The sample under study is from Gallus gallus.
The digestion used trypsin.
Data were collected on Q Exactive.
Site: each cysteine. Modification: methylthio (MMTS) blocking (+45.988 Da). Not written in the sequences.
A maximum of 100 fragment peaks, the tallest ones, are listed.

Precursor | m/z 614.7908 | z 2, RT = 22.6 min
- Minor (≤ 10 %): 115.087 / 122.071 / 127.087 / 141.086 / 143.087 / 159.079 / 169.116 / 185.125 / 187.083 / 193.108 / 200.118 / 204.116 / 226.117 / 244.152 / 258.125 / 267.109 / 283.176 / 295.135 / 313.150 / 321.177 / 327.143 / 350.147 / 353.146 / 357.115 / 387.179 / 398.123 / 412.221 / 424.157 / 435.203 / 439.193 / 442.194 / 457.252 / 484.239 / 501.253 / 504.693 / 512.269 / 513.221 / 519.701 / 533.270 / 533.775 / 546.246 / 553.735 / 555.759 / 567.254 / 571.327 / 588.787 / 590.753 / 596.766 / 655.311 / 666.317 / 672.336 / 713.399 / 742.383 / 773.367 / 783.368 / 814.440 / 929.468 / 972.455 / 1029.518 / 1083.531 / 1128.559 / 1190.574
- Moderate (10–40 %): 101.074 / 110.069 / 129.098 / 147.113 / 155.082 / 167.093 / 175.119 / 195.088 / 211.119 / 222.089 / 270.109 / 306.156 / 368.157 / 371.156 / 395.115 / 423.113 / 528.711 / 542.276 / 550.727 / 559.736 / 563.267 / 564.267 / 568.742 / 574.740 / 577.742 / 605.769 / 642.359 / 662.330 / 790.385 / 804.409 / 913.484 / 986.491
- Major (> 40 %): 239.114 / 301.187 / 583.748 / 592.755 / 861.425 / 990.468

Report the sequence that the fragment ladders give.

Precursor: m/z 614.7908; charge: 2+; neutral mass: 1227.567 Da.

The y-ion series, read from the C-terminus, with a start of 19.018 (water plus a proton):
y1 175.119: +156.101 = R
y2 306.156: +131.037 = M
y3 435.203: +129.047 = E
y4 563.267: +128.064 = Q
y5 662.330: +99.063 = V
y6 790.385: +128.055 = Q
y7 861.425: +71.040 = A
y8 990.468: +129.043 = E
Between the last y ion and the whole peptide (MH+): 238.11 = perhaps H + T (order unknown)

b ions, from the N-terminus, starting at a proton (1.007):
b2 239.114: +238.107 = perhaps H + T (order unknown)
b3 368.157: +129.043 = E
b4 439.193: +71.036 = A
b5 567.254: +128.061 = Q
b6 666.317: +99.063 = V

What the steps support is [gap 238.107]EAQVQEMR; they leave the rest open.

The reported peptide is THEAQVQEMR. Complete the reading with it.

TH weighs 238.107, for the gap of 238.107.
Peptide mass: 1227.567 Da (calculated).

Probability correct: 0.99
Peak identities: y8 = 990.468 | b2 = 239.114 | y7 = 861.425 | y9++ = 564.267 | b3 = 368.157 | y1 = 175.119 | y2 = 306.156 | y6 = 790.385 | y5 = 662.330 | y4 = 563.267 | a2 = 211.119 | y8-H2O = 972.455 | b5 = 567.254 | b4 = 439.193 | y9-NH3++ = 555.759 | b3-H2O = 350.147 | y3 = 435.203 | y6-NH3 = 773.367 | b6 = 666.317